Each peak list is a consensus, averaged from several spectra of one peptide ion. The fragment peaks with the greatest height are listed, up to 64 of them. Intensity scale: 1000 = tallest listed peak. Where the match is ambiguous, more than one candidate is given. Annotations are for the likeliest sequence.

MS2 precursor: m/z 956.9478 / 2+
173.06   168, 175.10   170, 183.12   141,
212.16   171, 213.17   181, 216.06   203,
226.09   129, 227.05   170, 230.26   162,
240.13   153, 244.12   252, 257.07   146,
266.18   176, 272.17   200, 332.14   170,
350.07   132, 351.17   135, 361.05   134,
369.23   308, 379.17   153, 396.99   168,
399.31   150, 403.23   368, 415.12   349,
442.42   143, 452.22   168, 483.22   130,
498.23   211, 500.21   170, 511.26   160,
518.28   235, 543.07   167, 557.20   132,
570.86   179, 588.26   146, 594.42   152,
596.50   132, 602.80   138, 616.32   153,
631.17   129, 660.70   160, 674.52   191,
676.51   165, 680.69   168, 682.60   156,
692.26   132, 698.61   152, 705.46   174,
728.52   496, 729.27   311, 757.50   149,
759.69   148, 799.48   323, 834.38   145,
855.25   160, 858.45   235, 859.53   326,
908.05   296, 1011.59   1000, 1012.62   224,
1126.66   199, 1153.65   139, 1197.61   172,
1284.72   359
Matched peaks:
m/z 332.14: y3
m/z 403.23: y4
m/z 518.28: y5
m/z 728.52: y7
m/z 799.48: y8
m/z 1011.59: y10
m/z 1126.66: y11
m/z 1197.61: y12
m/z 1284.72: y13
m/z 244.12: b2
m/z 415.12: b4
m/z 226.09: b2-H2O
m/z 227.05: b2-NH3
m/z 511.26: b5-NH3
m/z 216.06: a2
m/z 500.21: a5 or y5-H2O
m/z 1012.62: y10 isotope
Leading candidate: NENGLTSADPDAPLDAGQK 99%
Molecular formula: C78H125N23O33; Theoretical neutral mass: 1911.8810 Da; Share of listed intensity explained: 38%; Backbone bonds with an ion: 11 of 18

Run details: Sample origin: Zea mays. Ion dissociation was performed by HCD. Low-resolution MS/MS; allow 0.5 m/z on fragment masses.